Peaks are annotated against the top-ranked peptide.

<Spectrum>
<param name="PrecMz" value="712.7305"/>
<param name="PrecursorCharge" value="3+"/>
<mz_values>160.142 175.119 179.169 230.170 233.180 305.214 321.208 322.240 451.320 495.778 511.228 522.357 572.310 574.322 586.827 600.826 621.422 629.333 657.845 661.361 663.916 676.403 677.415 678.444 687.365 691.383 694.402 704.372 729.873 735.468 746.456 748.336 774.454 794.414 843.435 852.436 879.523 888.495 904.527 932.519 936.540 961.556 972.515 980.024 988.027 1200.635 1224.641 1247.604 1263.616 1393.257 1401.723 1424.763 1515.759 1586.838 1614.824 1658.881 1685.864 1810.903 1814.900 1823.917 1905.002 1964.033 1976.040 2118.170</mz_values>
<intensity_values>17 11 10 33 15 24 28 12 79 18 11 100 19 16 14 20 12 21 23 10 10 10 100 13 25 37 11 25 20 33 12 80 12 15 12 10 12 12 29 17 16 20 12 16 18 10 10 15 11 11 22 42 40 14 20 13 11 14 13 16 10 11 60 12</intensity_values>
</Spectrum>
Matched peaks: y1 (451.320) | y2 (522.357) | y3 (621.422) | y4 (678.444) | y5 (735.468) | y7 (879.523) | y8 (936.540) | y11(2+) (574.322) | b6 (774.454) | b8 (932.519) | b11(2+) (572.310) | b12 (1200.635) | b12(2+) (600.826) | b13(2+) (629.333) | b14(2+) (657.845) | b15 (1401.723) | b16(2+) (729.873) | b17 (1515.759) | b18 (1614.824) | b19 (1685.864) | b19(2+) (843.435) | b9-NH3 (972.515) | a6 (746.456) | a8 (904.527) | a18 (1586.838) | intact tag (305.214)
Top candidate: (tmtpro)-RGAGGAGTGPGGGGSGGVAK(tmtpro) 99%
Modifications: a TMTpro tag on the N-terminus and a TMTpro tag on K20
Theoretical neutral mass: 2135.1693 Da
Bonds covered: 12 of 19
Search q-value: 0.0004
Protein match: Src homology 2 domain containing F (Shf, A2AQ87)
Residues: 40-59
Organism: Mus musculus
Neutral mass: 2135.170 Da
Order not shown by the fragments: R1-A6, G7-T8, P10-G11

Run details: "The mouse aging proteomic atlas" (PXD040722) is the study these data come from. In terms of species, the sample is from Mus musculus. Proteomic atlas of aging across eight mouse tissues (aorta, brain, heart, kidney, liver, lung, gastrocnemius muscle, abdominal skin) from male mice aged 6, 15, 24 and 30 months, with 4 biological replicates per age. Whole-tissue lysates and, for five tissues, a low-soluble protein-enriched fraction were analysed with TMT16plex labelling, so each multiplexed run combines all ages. Sample details: strain: C57BL/6J; genotype: wild type; mixed in run: ages 6, 15, 24 and 30 months. Digestion of the proteins employed trypsin. These spectra were measured on Orbitrap Fusion Lumos.